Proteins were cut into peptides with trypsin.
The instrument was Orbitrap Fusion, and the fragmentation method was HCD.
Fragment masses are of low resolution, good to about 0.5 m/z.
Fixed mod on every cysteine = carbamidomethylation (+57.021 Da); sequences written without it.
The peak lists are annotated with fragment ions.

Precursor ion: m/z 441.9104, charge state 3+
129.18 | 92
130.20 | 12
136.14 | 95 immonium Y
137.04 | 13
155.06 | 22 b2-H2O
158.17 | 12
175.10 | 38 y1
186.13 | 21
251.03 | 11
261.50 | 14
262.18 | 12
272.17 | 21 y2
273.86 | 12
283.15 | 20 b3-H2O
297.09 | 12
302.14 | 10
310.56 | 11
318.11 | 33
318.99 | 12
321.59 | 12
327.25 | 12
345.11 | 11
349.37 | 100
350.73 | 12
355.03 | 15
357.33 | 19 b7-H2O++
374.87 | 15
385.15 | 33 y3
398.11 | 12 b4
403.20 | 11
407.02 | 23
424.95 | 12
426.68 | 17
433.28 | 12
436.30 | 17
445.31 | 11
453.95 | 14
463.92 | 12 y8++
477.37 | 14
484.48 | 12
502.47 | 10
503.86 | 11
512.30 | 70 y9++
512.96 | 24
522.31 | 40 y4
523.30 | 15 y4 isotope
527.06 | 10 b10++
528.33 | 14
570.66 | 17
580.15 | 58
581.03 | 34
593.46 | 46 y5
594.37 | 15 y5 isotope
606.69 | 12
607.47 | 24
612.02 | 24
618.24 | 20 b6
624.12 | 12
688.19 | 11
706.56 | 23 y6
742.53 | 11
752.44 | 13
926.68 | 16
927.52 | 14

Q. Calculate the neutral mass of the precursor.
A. M = (m/z − 1.00728) × 3 = 1322.709 Da.

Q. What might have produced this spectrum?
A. DGKPGYLAHLPR (99%)

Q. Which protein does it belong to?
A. tRNA threonylcarbamoyladenosine biosynthesis protein TsaE (tsaE, A0AAX3WDT5), residues 491 to 502 (not unique: other genes encoding it, 1).

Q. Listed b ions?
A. b4, b6 and b10.

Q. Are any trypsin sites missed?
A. No missed cleavages.

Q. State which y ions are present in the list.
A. y1, y2, y3, y4, y5, y6, y8 and y9.